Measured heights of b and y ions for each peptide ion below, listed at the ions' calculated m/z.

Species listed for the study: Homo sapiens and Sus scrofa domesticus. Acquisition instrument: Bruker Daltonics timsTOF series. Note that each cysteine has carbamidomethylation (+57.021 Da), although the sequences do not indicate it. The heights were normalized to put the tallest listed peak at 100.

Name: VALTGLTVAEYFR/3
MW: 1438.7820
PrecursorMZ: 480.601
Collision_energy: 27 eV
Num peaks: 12
322.1874 32 y(2)
385.2445 80 b(4)
442.2660 49 b(5)
485.2507 48 y(3)
555.3501 55 b(6)
614.2933 100 y(4)
685.3304 69 y(5)
784.3988 53 y(6)
885.4465 56 y(7)
955.5459 51 b(10)
1055.5520 16 y(9)
1156.5997 17 y(10)

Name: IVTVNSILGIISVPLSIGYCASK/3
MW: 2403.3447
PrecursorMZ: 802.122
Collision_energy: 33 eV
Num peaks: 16
314.2074 75 b(3)
465.2126 89 y(4)
548.2788 92 y(10)^2+
597.8130 100 y(11)^2+
614.3508 80 b(6)
628.2759 77 y(5)
685.2974 33 y(6)
727.4349 86 b(7)
840.5189 63 b(8)
885.4135 62 y(8)
897.5404 46 b(9)
1010.6245 65 b(10)
1095.5503 65 y(10)
1096.6034 83 y(21)^2+
1210.7406 60 b(12)
1281.6508 86 y(12)

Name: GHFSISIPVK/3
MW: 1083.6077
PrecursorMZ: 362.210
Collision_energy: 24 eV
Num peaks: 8
246.1812 32 y(2)
342.1561 61 b(3)
343.2340 100 y(3)
429.1881 49 b(4)
456.3181 27 y(4)
542.2722 50 b(5)
543.3501 39 y(5)
629.3042 21 b(6)

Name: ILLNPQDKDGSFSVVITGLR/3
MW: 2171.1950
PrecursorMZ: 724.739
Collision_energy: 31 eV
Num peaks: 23
227.1754 13 b(2)
329.7159 34 y(6)^2+
340.2595 35 b(3)
345.2245 47 y(3)
446.2722 27 y(4)
454.3024 33 b(4)
559.3562 100 y(5)
591.3117 49 b(11)^2+
658.4246 26 y(6)
679.4138 41 b(6)
757.4930 34 y(7)
757.8961 40 b(14)^2+
794.4407 27 b(7)
807.4303 28 b(15)^2+
844.5251 67 y(8)
859.9572 58 y(16)^2+
914.4962 45 b(17)^2+
916.9787 33 y(17)^2+
973.5208 38 y(18)^2+
991.5935 23 y(9)
1135.6470 42 y(11)
1181.6161 33 b(11)
1328.6844 14 b(12)

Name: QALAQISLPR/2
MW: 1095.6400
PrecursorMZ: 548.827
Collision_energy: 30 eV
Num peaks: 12
200.1030 70 b(2)
272.1717 73 y(2)
313.1870 53 b(3)
384.2242 78 b(4)
472.2878 100 y(4)
512.2827 47 b(5)
585.3719 81 y(5)
713.4304 91 y(6)
784.4676 35 y(7)
897.5516 44 y(8)
922.5356 32 b(9)
968.5887 28 y(9)

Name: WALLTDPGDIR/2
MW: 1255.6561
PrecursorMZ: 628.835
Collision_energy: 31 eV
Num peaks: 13
258.1237 100 b(2)
288.2030 39 y(2)
371.2078 36 b(3)
460.2514 18 y(4)
484.2918 47 b(4)
557.3042 82 y(5)
585.3395 47 b(5)
672.3311 31 y(6)
700.3665 17 b(6)
773.3788 56 y(7)
886.4629 70 y(8)
999.5469 48 y(9)
1070.5841 25 y(10)

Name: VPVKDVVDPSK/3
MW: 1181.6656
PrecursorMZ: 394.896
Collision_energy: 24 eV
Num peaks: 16
234.1448 26 y(2)
270.1630 81 b(5)^2+
331.1976 41 y(3)
426.7449 55 b(8)^2+
444.2453 51 y(8)^2+
446.2245 30 y(4)
493.7795 42 y(9)^2+
539.3188 29 b(5)
542.3058 100 y(10)^2+
545.2930 62 y(5)
638.3872 42 b(6)
644.3614 43 y(6)
759.3883 33 y(7)
852.4825 21 b(8)
887.4833 13 y(8)
986.5517 33 y(9)

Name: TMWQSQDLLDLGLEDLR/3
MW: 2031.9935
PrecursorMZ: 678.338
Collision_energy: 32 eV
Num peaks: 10
532.2725 48 y(4)
547.2333 48 b(4)
645.3566 17 y(5)
702.3781 100 y(6)
815.4622 58 y(7)
930.4891 41 y(8)
990.4349 6 b(8)
1043.5731 35 y(9)
1218.5459 14 b(10)
1271.6842 26 y(11)